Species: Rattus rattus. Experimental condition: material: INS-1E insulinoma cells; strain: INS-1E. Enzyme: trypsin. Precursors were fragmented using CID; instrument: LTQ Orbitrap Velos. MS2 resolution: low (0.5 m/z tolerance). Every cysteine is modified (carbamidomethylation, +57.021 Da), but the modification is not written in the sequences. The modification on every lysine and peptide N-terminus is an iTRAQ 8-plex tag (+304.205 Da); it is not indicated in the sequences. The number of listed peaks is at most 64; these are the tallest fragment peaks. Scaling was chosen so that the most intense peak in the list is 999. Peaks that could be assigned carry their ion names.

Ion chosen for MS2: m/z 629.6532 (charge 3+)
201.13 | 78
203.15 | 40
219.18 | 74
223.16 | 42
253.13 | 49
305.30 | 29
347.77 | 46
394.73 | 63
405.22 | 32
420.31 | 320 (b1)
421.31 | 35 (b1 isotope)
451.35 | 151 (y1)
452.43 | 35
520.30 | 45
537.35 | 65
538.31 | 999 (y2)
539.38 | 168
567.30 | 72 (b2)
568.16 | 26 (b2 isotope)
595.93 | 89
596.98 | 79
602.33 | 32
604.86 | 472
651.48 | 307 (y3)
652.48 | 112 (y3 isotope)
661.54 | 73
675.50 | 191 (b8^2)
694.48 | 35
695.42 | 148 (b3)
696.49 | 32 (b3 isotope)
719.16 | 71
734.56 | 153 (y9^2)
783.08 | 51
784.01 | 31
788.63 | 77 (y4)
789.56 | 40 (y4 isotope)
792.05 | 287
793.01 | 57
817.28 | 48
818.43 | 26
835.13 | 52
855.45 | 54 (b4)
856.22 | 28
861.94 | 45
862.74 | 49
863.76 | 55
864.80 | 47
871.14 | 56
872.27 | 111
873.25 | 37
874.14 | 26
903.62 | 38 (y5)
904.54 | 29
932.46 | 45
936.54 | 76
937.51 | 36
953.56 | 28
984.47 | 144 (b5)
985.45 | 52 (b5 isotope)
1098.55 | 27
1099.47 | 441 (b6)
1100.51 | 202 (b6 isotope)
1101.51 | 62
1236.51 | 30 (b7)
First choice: DFQCEDHISK
Confidence in the match: 0.99
Also possible: n/a
Elemental formula: C67[13C]14H127N21[15N]2O26S
Theoretical neutral mass: 1885.9454 Da
Mass error: -4.0 ppm
Bond coverage: 9 of 9
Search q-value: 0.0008